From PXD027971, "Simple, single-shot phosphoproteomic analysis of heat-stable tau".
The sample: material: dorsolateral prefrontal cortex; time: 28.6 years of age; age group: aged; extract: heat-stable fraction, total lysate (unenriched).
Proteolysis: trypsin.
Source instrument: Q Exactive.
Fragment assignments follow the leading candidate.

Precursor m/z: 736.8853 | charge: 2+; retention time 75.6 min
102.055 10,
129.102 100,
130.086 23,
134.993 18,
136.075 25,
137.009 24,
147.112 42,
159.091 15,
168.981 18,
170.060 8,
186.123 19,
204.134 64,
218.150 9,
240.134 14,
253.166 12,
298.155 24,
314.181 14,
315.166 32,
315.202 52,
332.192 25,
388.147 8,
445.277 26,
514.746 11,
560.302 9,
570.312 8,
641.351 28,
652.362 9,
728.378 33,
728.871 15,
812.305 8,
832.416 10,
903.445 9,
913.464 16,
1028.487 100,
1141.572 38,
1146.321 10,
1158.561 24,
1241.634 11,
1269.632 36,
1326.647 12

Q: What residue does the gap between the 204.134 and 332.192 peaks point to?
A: The peaks are 128.058 apart, matching glutamine (Q) with residue mass 128.059.

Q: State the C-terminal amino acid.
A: K, that is, lysine.

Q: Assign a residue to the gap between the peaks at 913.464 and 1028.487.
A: Delta = 115.023; match: aspartate (D) (residue mass 115.027).

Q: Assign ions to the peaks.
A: y1 (147.11) | y2 (204.13) | y3 (332.19) | y4 (445.28) | y5 (560.30) | y8 (832.42) | y9 (903.45) | b4 (570.31) | b5 (641.35) | b6 (728.38) | b8 (913.46) | b9 (1028.49) | b9^2 (514.75) | b10 (1141.57) | b11 (1269.63) | b12 (1326.65) | y1-18 (129.10) | y1-17 (130.09) | y2-18 (186.12) | y3-18 (314.18) | y3-17 (315.17) | b2-17 (253.17) | a11 (1241.63) | internal-SGQD (388.15) | immonium W (159.09)

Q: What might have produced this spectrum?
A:
1. LRNWASGQDLQGK - very high

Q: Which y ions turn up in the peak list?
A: y1, y2, y3, y4, y5, y8 and y9.